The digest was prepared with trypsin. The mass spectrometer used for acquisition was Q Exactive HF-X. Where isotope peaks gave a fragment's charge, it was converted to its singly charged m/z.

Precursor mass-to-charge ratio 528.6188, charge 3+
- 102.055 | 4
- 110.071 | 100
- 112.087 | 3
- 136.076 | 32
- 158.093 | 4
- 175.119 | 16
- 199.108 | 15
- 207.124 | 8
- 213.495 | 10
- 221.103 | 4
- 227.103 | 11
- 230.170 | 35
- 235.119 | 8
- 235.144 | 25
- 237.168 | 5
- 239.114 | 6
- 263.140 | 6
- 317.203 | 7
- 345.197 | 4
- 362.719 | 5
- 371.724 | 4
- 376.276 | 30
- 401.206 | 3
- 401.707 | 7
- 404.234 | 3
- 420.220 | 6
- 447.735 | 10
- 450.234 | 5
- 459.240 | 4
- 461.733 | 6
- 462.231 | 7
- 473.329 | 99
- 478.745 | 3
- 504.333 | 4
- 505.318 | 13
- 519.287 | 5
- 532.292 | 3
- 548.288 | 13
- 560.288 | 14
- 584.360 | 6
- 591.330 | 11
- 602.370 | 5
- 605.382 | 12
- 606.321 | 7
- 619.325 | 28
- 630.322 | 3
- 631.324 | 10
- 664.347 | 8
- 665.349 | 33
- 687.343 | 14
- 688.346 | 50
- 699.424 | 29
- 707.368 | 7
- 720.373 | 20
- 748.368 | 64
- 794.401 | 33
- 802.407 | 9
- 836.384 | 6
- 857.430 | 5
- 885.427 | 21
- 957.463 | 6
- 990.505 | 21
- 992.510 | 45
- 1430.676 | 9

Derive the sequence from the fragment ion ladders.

Precursor at m/z 528.6188 and 3+, hence neutral mass 1582.835 Da.

The y ions, taken from the C-terminus, build up from water plus a proton (19.018):
y1 376.276: +357.258 = K(+229.16)
y2 473.329: +97.053 = P
y3 602.370: +129.041 = E
y4 699.424: +97.054 = P
Last y ion to MH+: 884.42 = a gap of unknown composition

Here is the b series, read from the N-terminus and starting from a proton (1.007):
b1 317.203: +316.196 = S with the terminal +229.16
b2 404.234: +87.031 = S
b4 548.288: +144.054 = a gap that could be G + S
b5 619.325: +71.037 = A
b6 748.368: +129.043 = E
b7 885.427: +137.059 = H

Sequence with mass gaps: (tmt)-SS[144.054]AEHPEPK(tmt).

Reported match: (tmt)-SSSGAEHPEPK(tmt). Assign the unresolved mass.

Gap 144.054 -> SG (144.053)
Whole peptide: calculated 1582.836 Da, measured 1582.835.

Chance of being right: 0.99
Ion assignments:
* 376.276 = y(1)
* 473.329 = y(2)
* 237.168 = y(2)^2
* 602.370 = y(3)
* 699.424 = y(4)
* 317.203 = b(1)
* 404.234 = b(2)
* 548.288 = b(4)
* 619.325 = b(5)
* 748.368 = b(6)
* 885.427 = b(7)
* 584.360 = y(3)-H2O
* 591.330 = a(5)
* 720.373 = a(6)
* 857.430 = a(7)
* 199.108 = internal PE-CO
* 207.124 = internal HP-CO
* 227.103 = internal PE
* 235.119 = internal HP
* 102.055 = Imm-E
* 110.071 = Imm-H
* 230.170 = whole tag